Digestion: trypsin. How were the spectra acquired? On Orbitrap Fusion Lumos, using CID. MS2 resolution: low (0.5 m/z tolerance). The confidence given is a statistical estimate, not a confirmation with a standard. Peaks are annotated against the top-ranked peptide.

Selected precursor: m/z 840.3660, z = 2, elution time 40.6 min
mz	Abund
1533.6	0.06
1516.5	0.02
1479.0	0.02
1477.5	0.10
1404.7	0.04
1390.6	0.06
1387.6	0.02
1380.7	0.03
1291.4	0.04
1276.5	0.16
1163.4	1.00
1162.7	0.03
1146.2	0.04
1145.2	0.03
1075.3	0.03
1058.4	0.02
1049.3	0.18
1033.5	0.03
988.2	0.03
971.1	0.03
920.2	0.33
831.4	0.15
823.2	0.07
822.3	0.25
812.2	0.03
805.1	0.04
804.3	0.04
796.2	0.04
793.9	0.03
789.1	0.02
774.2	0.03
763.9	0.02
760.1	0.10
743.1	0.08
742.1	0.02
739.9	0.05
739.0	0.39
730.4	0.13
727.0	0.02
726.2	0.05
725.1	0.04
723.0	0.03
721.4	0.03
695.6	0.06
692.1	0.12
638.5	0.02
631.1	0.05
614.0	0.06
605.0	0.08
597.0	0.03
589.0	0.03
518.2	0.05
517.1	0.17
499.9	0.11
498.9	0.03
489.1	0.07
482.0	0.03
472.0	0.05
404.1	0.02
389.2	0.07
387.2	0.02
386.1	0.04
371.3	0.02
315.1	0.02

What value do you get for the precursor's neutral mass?
It comes to 1678.717 Da, via (m/z − 1.00728) × 2.

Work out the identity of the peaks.
y3 +IEK = 389.2, y5 +SE = 605.0, y6 +S = 692.1, y7 +C[Nethylmaleimide] = 920.2, y8 +E = 1049.3, y9 +N = 1163.4, y10 +I = 1276.5, y11 +N = 1390.6, y12 +S = 1477.5, y12^2 = 739.0, b4 = 404.1, b5 +I = 517.1, b6 +N = 631.1, b7 +E = 760.1, b8 +C[Nethylmaleimide] = 988.2, b9 +S = 1075.3, b11 +SE = 1291.4, b12 +I = 1404.7, b13 +E = 1533.6, y12-H2O^2 = 730.4, b4-H2O = 386.1, b5-NH3 = 499.9, b7-H2O = 742.1, b7-NH3 = 743.1, b9-NH3 = 1058.4, b13-NH3 = 1516.5, a5 = 489.1, precursor-H2O^2 = 831.4

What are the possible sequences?
  AMSNINEC[Nethylmaleimide]SSEIEK | secure, 99%